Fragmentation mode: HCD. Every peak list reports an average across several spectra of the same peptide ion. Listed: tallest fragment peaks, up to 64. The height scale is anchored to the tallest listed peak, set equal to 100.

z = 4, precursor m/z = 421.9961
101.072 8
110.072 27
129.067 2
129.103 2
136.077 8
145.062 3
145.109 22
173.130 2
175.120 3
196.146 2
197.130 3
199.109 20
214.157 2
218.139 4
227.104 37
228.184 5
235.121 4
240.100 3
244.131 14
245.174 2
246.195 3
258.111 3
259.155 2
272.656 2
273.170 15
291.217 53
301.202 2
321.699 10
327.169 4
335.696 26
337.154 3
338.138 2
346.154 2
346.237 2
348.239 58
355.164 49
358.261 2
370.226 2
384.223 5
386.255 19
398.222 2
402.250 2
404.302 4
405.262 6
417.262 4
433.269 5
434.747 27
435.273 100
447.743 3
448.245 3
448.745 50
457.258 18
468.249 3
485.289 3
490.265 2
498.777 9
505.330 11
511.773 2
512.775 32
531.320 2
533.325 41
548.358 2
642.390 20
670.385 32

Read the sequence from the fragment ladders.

The neutral mass calculated from the precursor m/z 421.9961 and charge 4+ is 1683.955 Da.

y series, reading in from the C-terminus, initial value water plus a proton (19.018):
y1 291.217: +272.199 = K(+144.10)
y2 348.239: +57.022 = G
y3 435.273: +87.034 = S
y4 548.358: +113.085 = L/I
From the last y ion up to MH+: 1136.60 = a gap, left open

The b ladder begins at 1.007 (a proton) and is read from the N-terminus:
b1 273.170: +272.163 = Q with the terminal +144.10
b2 386.255: +113.085 = L/I
b3 533.325: +147.070 = F
b4 670.385: +137.060 = H

b 670.385 plus y 548.358 differs from the neutral mass plus two protons by 467.23 = a gap, left open

So far the sequence reads (+144.10)-QLFH[467.23 Da]LSGK(+144.10), with masses in place of the unread parts. Read L as L or I.

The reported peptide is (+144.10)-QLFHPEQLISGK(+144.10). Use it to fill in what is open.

PEQL weighs 467.238, for the gap of 467.23.
Total: 1683.955 Da calculated, 1683.955 Da from the precursor.

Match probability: 99%
Annotation: y(3) (435.273), y(2) (348.239), y(1) (291.217), b(6)^2 (448.745), internal PEQ (355.164), b(3) (533.325), internal PE (227.104), b(4) (670.385), b(7)^2 (512.775), H immonium (110.072), b(4)^2 (335.696), intact tag (145.109), internal PE-28 (199.109), a(4) (642.390), b(2) (386.255), b(1) (273.170), a(3) (505.330), Q immonium (101.072), b(5)^2 (384.223), internal HP (235.121), y(3)^2 (218.139), y(3)-18 (417.262), internal PEQ-18 (337.154), internal EQ (258.111), internal SG (145.062), internal PEQL (468.249), internal EQ-18 (240.100), a(1) (245.174), internal LFH (398.222), y(4) (548.358), a(2) (358.261)